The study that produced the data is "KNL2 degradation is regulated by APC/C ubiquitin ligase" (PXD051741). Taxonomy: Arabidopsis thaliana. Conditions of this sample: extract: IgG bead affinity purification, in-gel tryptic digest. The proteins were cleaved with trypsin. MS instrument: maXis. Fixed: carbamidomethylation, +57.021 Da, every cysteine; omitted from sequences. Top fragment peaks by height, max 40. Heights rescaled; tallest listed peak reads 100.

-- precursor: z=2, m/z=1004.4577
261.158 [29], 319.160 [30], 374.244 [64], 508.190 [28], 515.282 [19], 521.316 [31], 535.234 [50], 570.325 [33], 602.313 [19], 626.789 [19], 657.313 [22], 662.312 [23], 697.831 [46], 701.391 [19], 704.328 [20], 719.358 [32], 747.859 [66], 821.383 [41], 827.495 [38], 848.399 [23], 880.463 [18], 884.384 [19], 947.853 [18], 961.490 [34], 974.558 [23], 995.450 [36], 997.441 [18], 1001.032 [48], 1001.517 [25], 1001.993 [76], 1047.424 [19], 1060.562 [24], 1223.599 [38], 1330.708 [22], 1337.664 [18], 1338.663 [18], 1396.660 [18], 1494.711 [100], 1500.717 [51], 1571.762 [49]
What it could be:
1) MSAM[+15.9949]AYNYVLEALSEN[+0.9840]GK (probable, 95%)
Modified residues: oxidation on M4 and deamidation on N16
Chemical formula: C86H134N20O31S2
Theoretical neutral mass: 2006.8965 Da
Matched intensity: 34%
Measured neutral mass: 2006.901 Da
Assigned peaks:
y_3	319.160
y_5	535.234
y_7	719.358
y_8	848.399
y_9	961.490
y_10	1060.562
y_11	1223.599
y_12	1337.664
y_13	1500.717
y_14	1571.762
b_5	508.190
b_9	1047.424
parent-H2O^2	995.450
y_12 isotope	1338.663